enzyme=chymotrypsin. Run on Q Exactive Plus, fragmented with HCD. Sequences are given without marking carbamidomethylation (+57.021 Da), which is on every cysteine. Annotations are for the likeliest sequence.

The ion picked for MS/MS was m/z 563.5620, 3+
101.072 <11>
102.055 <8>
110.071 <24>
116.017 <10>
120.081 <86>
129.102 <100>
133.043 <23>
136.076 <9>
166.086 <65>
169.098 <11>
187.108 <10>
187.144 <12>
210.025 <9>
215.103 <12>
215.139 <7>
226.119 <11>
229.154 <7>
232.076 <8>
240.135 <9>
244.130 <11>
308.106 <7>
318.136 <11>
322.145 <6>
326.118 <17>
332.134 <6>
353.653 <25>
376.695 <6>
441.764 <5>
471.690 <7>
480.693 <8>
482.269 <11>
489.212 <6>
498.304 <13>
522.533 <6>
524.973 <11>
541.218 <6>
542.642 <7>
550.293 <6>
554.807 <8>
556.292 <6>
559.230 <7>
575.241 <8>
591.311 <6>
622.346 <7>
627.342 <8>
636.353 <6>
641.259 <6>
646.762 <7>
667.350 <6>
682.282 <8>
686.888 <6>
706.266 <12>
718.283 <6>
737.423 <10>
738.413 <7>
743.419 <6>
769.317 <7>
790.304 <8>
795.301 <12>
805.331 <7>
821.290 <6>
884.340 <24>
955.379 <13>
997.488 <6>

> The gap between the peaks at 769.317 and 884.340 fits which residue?
The distance between the peaks is 115.023, which fits the residue mass of aspartate (D), 115.027.

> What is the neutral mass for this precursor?
Applying (m/z − 1.00728) × 3 yields 1687.664 Da.

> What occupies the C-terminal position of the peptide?
The residue is phenylalanine (F).

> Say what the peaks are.
imm. F 120.081, y(1) 166.086, y(7) 884.340, imm. C(cam) 133.043, y(2) 326.118, y(8) 955.379, y(13)^2+ 795.301, b(2) 215.103, a(2) 187.108, imm. E 102.055, b(12)^2+ 682.282, b(11)^2+ 646.762, b(7) 805.331, y(2)-H2O 308.106, y(6) 769.317, internal KEAC 489.212, b(5)^2+ 332.134

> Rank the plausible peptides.
1) VDKCCAADDKEACF 99%

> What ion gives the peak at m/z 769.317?
The signal at m/z 769.317 is annotated y(6): the last 6 residues (DKEACF), charge 1+.